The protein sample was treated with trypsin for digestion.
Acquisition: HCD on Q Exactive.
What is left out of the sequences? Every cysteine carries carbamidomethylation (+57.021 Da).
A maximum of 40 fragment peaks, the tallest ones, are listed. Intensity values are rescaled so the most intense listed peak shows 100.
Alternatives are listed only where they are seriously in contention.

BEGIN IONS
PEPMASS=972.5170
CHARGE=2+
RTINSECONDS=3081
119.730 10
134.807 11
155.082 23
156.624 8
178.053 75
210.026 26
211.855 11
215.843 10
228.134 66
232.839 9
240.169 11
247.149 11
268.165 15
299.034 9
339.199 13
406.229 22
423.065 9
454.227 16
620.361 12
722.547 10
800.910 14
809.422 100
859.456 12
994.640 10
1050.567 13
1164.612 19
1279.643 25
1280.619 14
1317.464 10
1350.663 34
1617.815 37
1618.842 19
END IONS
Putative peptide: INVPGIADNSETITITGTK
Confidence in the match: fairly high
PTMs: none; Calculated mass: 1943.0211 Da; Matched intensity: 58%; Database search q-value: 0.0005; Residues the ladder does not order: I1-N2, P4-I6, S10-I13, T14-I15, T16-K19
Matched peaks: y4 = 406.229; y6 = 620.361; y10 = 1050.567; y11 = 1164.612; y12 = 1279.643; y13 = 1350.663; y16 = 1617.815; y16(2+) = 809.422; b2 = 228.134; y16-17(2+) = 800.910; int(PG) = 155.082; int(PGI) = 268.165; int(PGIAD) = 454.227